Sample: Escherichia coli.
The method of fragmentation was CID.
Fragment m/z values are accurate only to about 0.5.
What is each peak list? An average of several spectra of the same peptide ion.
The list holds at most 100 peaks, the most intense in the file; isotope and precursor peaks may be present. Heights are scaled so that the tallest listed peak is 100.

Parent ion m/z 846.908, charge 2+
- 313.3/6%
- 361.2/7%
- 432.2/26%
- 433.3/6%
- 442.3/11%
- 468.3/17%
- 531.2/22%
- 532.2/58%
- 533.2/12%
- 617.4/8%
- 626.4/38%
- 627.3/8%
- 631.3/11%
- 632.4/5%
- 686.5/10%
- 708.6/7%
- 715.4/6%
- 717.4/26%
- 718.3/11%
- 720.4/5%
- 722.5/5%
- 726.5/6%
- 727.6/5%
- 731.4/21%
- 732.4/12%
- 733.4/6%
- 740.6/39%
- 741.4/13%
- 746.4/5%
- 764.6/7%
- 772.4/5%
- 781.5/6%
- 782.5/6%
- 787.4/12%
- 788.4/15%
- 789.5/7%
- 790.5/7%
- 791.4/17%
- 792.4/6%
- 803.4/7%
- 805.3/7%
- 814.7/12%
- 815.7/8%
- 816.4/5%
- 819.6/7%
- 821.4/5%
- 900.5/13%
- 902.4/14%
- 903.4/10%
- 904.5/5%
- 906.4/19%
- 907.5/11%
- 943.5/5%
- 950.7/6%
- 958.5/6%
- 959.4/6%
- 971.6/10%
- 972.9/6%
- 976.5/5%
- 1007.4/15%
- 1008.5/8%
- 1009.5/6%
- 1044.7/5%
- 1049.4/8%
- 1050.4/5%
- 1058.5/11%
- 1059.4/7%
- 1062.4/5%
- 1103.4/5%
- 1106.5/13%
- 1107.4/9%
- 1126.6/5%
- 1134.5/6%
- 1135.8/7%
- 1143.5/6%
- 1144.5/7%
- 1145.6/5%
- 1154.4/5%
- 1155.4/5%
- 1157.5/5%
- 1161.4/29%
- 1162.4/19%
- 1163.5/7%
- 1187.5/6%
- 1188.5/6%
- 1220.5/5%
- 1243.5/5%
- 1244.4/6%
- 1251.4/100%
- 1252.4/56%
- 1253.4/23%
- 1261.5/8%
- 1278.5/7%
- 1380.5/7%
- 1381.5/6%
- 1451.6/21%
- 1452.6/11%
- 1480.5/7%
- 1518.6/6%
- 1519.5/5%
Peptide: LQAEPFTDC[+57.0215]VPM[+15.9949]LR
P(correct): 0.99
Alternatives: none
Modifications: carbamidomethylation on C9 and oxidation on M12 | Monoisotopic mass: 1691.8011 Da | Explained intensity: 48% | Cleavages seen: 10 of 13 | Protein's organism: Escherichia coli | Residues whose order the peaks leave open: L1-Q2, P11-L13
Peaks accounted for:
- b4, 442.3
- y4, 532.2
- y4 iso1, 533.2
- y10(2+), 626.4
- y5, 631.3
- y5 iso1, 632.4
- y12-18(2+), 717.4
- b7, 787.4
- y6, 791.4
- y6 iso1, 792.4
- b8, 902.4
- y7, 906.4
- y7 iso1, 907.5
- y8, 1007.4
- y8 iso1, 1008.5
- b9, 1062.4
- b10-18, 1143.5
- b10-17, 1144.5
- b10-17 iso1, 1145.6
- y9, 1154.4
- y9 iso1, 1155.4
- b10, 1161.4
- b10 iso1, 1162.4
- y10, 1251.4
- y10 iso1, 1252.4
- y11, 1380.5
- y11 iso1, 1381.5
- y12, 1451.6
- y12 iso1, 1452.6
- b13, 1518.6
- b13 iso1, 1519.5